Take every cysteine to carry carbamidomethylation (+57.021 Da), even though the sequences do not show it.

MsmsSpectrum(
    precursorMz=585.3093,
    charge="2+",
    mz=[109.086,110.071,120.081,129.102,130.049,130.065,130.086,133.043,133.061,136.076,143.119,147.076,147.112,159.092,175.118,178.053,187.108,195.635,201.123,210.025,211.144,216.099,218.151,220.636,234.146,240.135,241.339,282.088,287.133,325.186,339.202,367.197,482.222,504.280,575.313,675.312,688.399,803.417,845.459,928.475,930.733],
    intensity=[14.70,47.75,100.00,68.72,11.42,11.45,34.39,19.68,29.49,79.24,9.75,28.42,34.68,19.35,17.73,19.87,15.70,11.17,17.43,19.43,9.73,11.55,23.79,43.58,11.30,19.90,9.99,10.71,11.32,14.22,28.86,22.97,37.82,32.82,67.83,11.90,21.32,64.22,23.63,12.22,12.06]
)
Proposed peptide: (-17.03)-QGVVDIATNAAK
ID confidence: 0.99
Elemental formula: C50H84N14O18 | Calculated mass: 1168.6088 Da | Intensity explained: 44% | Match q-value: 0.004 | Neutral mass: 1168.604 Da | Order not shown by the fragments: Q1-V4, T8-A10
Peak identities:
129.102  y1-H2O
130.086  y1-NH3
147.112  y1
201.123  y2-NH3
218.151  y2
240.135  a3
287.133  ATN internal
339.202  a4
367.197  b4
482.222  b5
504.280  y5
575.313  y6
688.399  y7
803.417  y8

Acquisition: Proteolytic enzyme: trypsin. Data acquired on Orbitrap Fusion. Fragment m/z values are singly charged equivalents where a charge could be assigned, and as recorded otherwise.